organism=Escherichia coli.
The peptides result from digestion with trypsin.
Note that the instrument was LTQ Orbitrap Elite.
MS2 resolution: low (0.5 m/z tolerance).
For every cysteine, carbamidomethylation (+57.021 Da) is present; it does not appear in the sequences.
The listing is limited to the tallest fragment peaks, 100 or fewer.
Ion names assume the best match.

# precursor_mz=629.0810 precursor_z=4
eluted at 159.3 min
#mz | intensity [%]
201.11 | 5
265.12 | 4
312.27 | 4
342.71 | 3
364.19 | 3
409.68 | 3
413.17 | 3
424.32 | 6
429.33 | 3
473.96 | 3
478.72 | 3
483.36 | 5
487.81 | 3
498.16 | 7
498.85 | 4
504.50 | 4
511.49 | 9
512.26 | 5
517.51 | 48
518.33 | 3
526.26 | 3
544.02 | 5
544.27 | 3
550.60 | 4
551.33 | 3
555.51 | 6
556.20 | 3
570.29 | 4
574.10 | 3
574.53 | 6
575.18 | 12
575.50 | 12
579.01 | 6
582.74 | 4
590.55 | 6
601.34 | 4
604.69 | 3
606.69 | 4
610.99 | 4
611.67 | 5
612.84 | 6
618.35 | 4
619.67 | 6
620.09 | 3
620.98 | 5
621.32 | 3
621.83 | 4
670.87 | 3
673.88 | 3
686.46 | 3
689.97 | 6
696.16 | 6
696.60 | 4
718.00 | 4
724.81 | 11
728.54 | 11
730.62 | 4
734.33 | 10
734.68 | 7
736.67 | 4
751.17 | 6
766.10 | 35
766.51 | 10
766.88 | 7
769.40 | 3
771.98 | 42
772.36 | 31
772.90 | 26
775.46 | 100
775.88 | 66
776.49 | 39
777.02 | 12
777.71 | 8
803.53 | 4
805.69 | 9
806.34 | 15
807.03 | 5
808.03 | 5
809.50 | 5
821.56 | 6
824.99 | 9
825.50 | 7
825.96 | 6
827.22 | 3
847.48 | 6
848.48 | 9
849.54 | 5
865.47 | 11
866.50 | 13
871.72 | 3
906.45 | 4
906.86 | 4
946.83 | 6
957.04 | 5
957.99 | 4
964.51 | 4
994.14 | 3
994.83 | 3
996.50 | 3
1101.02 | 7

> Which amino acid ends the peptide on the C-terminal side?
R (arginine).

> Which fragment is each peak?
| m/z | ion |
|---|---|
| 201.11 | b2 |
| 511.49 | y13-H2O+++ |
| 517.51 | y13+++ |
| 601.34 | b6 |
| 734.33 | y19+++ |
| 766.51 | y13-H2O++ |
| 771.98 | y20+++ |
| 775.46 | y13++ |
| 805.69 | y21+++ |
| 824.99 | y14++ |
| 865.47 | b8 |
| 964.51 | b9 |

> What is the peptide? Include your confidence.
VTLDTATYVPIDDDHKWVVLGR
Confidence in the match: almost certain, 99%

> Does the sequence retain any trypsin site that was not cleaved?
Missed after K16; count 1.